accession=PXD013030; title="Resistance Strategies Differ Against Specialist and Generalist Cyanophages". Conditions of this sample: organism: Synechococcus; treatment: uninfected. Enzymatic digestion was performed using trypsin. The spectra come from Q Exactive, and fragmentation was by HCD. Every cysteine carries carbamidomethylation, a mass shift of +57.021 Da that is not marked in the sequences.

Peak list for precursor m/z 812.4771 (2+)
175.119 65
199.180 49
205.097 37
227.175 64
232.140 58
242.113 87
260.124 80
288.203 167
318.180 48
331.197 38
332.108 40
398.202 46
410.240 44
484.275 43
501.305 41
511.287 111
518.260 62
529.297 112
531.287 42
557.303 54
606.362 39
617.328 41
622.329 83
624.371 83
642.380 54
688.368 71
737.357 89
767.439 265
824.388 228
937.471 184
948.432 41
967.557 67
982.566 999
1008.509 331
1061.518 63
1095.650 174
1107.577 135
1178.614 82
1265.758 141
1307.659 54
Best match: TSAVGLLPGALIGADIR [strong, 90%]
Monoisotopic mass: 1622.9356 Da
Precursor error: +2.5 ppm
Precursor neutral mass: 1622.940 Da
Cleavage: one end was not made by the enzyme
Residues the ladder does not order: T1-A3, G5-L6, P8-I12, G13-D15
Ions assigned: y1 at 175.119 | internal LL-CO at 199.180 | internal LL at 227.175 | b3-H2O at 242.113 | b3 at 260.124 | y2 at 288.203 | b5-H2O at 398.202 | a6 at 501.305 | b6-H2O at 511.287 | b6 at 529.297 | y5 at 531.287 | b7-H2O at 624.371 | b7 at 642.380 | y10 at 982.566 | y11 at 1095.650 | y13 at 1265.758